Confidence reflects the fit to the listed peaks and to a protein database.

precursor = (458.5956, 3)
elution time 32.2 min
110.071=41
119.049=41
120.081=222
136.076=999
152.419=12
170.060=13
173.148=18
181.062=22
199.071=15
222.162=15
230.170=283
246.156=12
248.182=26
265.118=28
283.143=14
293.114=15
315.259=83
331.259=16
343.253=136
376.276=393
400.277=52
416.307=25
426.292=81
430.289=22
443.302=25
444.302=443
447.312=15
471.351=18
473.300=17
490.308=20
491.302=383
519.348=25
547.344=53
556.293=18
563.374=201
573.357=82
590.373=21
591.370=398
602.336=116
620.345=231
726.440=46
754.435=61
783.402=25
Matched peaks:
F immonium 120.081
Y immonium 136.076
tag ion 230.170
y2 2+ 246.156
YE-CO internal 265.118
YE internal 293.114
a1 315.259
b1 343.253
y1 376.276
a2 416.307
b2-H2O 426.292
b2 444.302
y2 491.302
a3 563.374
b3-H2O 573.357
b3 591.370
y3-H2O 602.336
y3 620.345
a4 726.440
b4 754.435
y4 783.402
Call: [+229.1629]-ITFYEDK[+229.1629] (very high)
Modifications: a TMT 6/10/11-plex tag on the N-terminus and a TMT 6/10/11-plex tag on K7
Theoretical neutral mass: 1372.7644 Da
Precursor mass error: +0.4 ppm
Share of listed intensity explained: 89%
Bond coverage: 6 of 6
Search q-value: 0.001
Protein: Gamma-crystallin S (CRYGS, P22914)
Precursor neutral mass: 1372.765 Da

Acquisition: Sample from Homo sapiens. Sample details: material: vitreous humor. The peptides result from digestion with trypsin. Fragmentation was carried out by HCD, with Orbitrap Exploris 480 as the instrument.